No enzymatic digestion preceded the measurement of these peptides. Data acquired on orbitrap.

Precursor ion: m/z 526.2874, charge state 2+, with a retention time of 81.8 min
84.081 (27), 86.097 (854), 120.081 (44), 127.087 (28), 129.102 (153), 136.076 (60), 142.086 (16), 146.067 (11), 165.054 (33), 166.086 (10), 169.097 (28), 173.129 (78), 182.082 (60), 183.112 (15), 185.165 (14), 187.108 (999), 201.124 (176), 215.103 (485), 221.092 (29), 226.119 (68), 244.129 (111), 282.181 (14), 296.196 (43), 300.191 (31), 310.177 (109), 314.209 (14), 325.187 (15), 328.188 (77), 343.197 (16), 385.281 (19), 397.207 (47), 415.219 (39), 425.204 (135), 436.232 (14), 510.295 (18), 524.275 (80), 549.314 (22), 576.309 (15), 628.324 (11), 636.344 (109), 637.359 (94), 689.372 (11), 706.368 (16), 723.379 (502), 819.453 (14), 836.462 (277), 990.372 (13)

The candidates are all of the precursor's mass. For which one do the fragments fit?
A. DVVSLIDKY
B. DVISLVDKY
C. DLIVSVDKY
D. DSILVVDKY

The answer is B. Totals of matched b and y ions: 4 for A, 8 for B, 4 for C and 4 for D.

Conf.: confident, 99%
Peak annotations:
  182.08 y1
  310.18 y2
  425.20 y3
  524.28 y4
  637.36 y5
  215.10 b2
  328.19 b3
  415.22 b4
  397.21 b4-H2O
  510.30 b5-H2O
  187.11 a2
  300.19 a3
  173.13 int(IS-CO)
  183.11 int(IS-H2O)
  201.12 int(IS)
  244.13 int(DK)
  296.20 int(ISL-H2O)
  314.21 int(ISL)
  343.20 int(VDK)
  84.08 imm. K-NH3
  86.10 imm. L/I
  136.08 imm. Y